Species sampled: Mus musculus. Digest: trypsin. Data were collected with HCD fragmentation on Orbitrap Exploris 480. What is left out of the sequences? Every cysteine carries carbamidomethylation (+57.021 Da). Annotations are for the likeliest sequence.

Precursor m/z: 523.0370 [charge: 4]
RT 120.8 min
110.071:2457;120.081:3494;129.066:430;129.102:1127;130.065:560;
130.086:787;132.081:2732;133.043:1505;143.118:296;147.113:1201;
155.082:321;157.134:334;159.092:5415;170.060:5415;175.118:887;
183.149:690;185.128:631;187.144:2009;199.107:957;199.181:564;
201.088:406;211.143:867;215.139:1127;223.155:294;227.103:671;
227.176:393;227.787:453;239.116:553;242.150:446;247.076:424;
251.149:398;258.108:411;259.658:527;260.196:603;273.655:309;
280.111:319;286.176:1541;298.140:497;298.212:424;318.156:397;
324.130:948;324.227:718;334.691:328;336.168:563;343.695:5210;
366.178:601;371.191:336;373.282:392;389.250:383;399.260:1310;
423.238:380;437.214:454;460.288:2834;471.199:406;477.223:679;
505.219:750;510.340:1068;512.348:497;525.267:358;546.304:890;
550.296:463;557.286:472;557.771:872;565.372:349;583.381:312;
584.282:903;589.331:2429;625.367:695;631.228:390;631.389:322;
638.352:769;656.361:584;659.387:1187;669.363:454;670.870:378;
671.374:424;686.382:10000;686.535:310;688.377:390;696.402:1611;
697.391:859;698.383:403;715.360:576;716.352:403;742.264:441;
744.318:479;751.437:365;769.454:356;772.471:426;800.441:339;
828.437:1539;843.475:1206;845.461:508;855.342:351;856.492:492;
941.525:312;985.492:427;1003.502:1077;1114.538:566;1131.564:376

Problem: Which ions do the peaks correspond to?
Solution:
110.071  imm(H)
120.081  imm(F)
129.102  y1-H2O
130.086  y1-NH3
133.043  imm(C(cam))
147.113  y1
159.092  imm(W)
187.144  y3++
260.196  y2
318.156  int PTH-H2O
324.130  int ADH
324.227  int PLL
336.168  int PTH
366.178  int DHI
373.282  y3
423.238  b7++
437.214  int ADHI
471.199  int FADH
510.340  y4
546.304  int PTHPL
557.771  y9-NH3++
565.372  int PLLIQ
625.367  y5
659.387  int PTHPLL
696.402  y6
843.475  y7
845.461  b7
985.492  y8-H2O
1003.502  y8
1114.538  y9-NH3
1131.564  y9

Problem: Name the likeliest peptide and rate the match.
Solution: {"WPTHPLLIQCFADHILK": "90%"}

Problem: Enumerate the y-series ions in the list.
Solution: y1, y2, y3, y4, y5, y6, y7, y8 and y9.

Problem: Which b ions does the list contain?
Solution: b7.